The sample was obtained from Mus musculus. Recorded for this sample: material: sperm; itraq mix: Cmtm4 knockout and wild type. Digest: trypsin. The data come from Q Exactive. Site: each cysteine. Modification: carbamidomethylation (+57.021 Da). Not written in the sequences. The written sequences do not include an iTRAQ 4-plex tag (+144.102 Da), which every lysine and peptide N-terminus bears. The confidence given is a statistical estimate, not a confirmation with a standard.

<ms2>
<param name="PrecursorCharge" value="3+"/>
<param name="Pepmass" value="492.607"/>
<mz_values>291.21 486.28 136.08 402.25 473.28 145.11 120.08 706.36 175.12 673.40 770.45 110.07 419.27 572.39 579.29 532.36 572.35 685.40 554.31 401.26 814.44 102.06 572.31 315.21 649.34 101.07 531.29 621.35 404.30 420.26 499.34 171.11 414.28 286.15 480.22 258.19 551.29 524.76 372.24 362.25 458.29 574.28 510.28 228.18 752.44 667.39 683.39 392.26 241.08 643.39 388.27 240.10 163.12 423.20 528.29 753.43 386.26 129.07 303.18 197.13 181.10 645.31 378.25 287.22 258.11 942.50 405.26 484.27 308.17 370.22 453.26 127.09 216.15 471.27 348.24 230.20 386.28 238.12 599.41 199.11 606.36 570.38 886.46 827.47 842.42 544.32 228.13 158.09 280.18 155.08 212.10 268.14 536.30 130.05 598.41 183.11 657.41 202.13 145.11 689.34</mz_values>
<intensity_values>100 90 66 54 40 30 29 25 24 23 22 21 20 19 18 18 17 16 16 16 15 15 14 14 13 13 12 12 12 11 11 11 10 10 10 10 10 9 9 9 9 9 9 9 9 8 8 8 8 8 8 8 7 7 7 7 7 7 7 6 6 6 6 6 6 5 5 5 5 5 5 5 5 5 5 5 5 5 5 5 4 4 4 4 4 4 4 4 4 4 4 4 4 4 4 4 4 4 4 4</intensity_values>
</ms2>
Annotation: 175.12 -> y1 +R | 303.18 -> y2 +Q | 402.25 -> y3 +V | 473.28 -> y4 +A | 572.35 -> y5 +V | 673.40 -> y6 +T | 770.45 -> y7 +P | 827.47 -> y8 +G | 258.19 -> b1 +L | 315.21 -> b2 +G | 372.24 -> b3 +G | 486.28 -> b4 +N | 649.34 -> b5 +Y | 706.36 -> b6 +G | 158.09 -> y1-NH3 | 286.15 -> y2-NH3 | 752.44 -> y7-H2O | 753.43 -> y7-NH3 | 689.34 -> b6-NH3 | 886.46 -> b8-H2O | 230.20 -> a1 | 287.22 -> a2 | 458.29 -> a4 | 621.35 -> a5 | 101.07 -> imm. Q | 136.08 -> imm. Y | 145.11 -> tag ion
What it could be:
* LGGNYGPTVAVQR (99%)
Mods: only the fixed ones | Intensity explained: 43% | Bonds covered: 12 of 12 | Organism: Mus musculus | Observed mass: 1474.799 Da